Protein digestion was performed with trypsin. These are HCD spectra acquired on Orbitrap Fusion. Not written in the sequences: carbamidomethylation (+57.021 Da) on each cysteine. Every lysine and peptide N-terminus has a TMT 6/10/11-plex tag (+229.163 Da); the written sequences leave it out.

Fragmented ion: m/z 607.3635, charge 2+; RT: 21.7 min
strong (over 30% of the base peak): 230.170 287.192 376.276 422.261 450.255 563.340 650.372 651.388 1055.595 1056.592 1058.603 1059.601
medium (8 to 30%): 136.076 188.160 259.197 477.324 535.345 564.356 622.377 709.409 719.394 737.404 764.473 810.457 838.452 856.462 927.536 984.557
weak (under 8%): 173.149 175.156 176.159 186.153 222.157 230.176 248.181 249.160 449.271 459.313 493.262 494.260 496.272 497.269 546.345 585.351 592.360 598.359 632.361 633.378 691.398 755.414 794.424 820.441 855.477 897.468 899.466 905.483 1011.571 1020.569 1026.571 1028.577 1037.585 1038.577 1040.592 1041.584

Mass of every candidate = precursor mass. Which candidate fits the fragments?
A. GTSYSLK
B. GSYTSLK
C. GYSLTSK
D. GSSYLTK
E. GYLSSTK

Answer: E
Matches among the b and y ions: 4 for A, 4 for B, 8 for C, 6 for D and 12 for E.

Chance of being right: 0.99
Fragment ions:
230.170,intact tag
450.255,b(2)
422.261,a(2)
651.388,y(4)
287.192,b(1)
563.340,b(3)
650.372,b(4)
376.276,y(1)
564.356,y(3)
535.345,a(3)
764.473,y(5)
477.324,y(2)
737.404,b(5)
259.197,a(1)
709.409,a(5)
838.452,b(6)
927.536,y(6)
622.377,a(4)
136.076,imm(Y)
719.394,b(5)-H2O
810.457,a(6)
632.361,b(4)-H2O
598.359,precursor-H2O^2
820.441,b(6)-H2O
633.378,y(4)-H2O
459.313,y(2)-H2O
546.345,y(3)-H2O